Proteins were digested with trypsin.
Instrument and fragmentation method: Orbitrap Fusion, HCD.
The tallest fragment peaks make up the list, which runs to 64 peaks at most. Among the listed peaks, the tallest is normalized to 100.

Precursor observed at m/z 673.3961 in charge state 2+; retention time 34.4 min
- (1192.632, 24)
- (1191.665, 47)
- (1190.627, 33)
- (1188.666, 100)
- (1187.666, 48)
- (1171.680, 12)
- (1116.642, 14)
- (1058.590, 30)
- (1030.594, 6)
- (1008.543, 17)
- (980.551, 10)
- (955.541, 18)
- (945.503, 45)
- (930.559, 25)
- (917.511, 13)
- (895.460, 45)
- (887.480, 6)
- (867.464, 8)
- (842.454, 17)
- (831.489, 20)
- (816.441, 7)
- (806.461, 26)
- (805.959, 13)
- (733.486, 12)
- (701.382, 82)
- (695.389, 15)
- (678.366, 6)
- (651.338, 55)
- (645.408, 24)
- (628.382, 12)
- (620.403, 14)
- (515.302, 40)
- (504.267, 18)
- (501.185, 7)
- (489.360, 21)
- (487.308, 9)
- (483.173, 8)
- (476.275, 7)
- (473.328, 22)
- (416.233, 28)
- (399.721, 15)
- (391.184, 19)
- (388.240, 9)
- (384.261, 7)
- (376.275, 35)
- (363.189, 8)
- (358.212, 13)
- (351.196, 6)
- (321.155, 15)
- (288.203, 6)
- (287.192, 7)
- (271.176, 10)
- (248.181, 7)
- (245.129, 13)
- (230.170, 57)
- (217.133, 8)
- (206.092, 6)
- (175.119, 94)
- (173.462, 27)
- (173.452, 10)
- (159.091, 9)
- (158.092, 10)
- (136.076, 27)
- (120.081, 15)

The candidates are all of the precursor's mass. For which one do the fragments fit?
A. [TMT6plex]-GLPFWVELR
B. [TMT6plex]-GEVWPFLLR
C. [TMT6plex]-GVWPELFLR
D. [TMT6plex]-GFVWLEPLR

Option B: [TMT6plex]-GEVWPFLLR. Matched b and y ions per candidate: 5 for A, 12 for B, 5 for C and 5 for D.

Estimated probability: 0.99
Annotated peaks: 120.081 is immonium F, 158.092 is y1-NH3, 159.091 is immonium W, 175.119 is y1, 230.170 is whole tag, 271.176 is y2-NH3, 287.192 is b1, 288.203 is y2, 358.212 is internal-PFL, 384.261 is y3-NH3, 388.240 is a2, 416.233 is b2, 487.308 is a3, 515.302 is b3, 628.382 is y5-NH3, 645.408 is y5, 701.382 is b4, 831.489 is y6, 917.511 is a6, 930.559 is y7, 945.503 is b6, 1030.594 is a7, 1058.590 is b7, 1171.680 is b8